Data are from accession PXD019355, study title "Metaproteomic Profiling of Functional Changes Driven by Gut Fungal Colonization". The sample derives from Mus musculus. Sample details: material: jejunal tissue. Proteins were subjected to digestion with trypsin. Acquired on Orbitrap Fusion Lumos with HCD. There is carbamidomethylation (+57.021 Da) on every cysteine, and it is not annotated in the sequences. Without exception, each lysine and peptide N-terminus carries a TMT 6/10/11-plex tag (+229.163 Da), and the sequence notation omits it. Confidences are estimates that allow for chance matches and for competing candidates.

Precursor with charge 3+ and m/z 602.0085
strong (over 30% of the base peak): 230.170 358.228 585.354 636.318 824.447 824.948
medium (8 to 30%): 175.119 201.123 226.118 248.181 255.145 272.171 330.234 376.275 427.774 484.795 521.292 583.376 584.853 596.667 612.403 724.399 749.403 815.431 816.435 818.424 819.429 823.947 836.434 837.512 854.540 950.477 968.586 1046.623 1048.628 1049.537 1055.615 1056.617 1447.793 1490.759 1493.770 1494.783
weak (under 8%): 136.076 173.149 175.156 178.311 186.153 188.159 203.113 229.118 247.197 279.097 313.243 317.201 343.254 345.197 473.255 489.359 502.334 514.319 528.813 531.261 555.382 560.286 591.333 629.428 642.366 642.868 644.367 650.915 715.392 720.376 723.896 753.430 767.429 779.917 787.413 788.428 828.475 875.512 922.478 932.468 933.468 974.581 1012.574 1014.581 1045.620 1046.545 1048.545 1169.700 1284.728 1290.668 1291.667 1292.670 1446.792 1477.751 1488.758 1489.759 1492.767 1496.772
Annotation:
y1 175.119
y2 272.171
y3 629.428
y5 854.540
y5^2+ 427.774
y6 968.586
y6^2+ 484.795
y7 1055.615
y8^2+ 584.853
y9^2+ 642.366
y10 1446.792
y10^2+ 723.896
b1 358.228
b2 521.292
b3 636.318
b4 749.403
b5 836.434
b6 950.477
y2-NH3 255.145
y3-NH3 612.403
y5-NH3 837.512
b5-H2O 818.424
b6-H2O 932.468
a1 330.234
a6 922.478
int PQK 583.376
imm. Y 136.076
whole tag 230.170
y8^2+ iso1 585.354
y9^2+ iso1 642.868
y7 iso1 1056.617
Proposed peptides: {"QYDISNPQKPR": "very strong, 99%"}
Modified residues: only the fixed ones
Chemical formula: C74[13C]8H132N20[15N]2O23
Mass error: -0.4 ppm
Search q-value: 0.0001
Precursor neutral mass: 1803.004 Da
Residues the ladder does not order: P7-Q8